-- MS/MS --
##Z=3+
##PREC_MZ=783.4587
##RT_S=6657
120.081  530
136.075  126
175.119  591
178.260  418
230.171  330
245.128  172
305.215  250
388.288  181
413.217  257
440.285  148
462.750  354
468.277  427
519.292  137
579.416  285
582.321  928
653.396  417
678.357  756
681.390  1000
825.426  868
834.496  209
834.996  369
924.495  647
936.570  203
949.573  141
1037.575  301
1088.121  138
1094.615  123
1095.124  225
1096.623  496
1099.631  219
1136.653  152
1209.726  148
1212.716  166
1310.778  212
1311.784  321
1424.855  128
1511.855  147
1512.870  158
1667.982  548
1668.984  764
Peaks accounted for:
120.081 → Imm-F
136.075 → Imm-Y
175.119 → y1
305.215 → intact tag
440.285 → a1
468.277 → b1
582.321 → b2
653.396 → a3
681.390 → b3
834.496 → y11^2
834.996 → y11^2 isotope
949.573 → y5
1209.726 → y7
1310.778 → y8
1311.784 → y8 isotope
1667.982 → y11
1668.984 → y11 isotope
Proposed sequence: [+304.2071]-YNVPFLTFINK[+304.2071]LDR
Assignment confidence: high
Other contenders: none close
Error: -0.3 ppm | Explained intensity: 51% | Bonds covered: 7 of 13 | Protein: Elongation factor G, mitochondrial (Gfm1, Q8K0D5) | Order not shown by the fragments: P4-L6, F8-I9, N10-D13

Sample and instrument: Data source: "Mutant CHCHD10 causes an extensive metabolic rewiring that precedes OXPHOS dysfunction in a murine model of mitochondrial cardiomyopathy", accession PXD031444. Sample source (organism): Mus musculus. Sample conditions: material: heart. Digested with trypsin. Fragmentation was carried out by HCD, with Orbitrap Fusion Lumos as the instrument.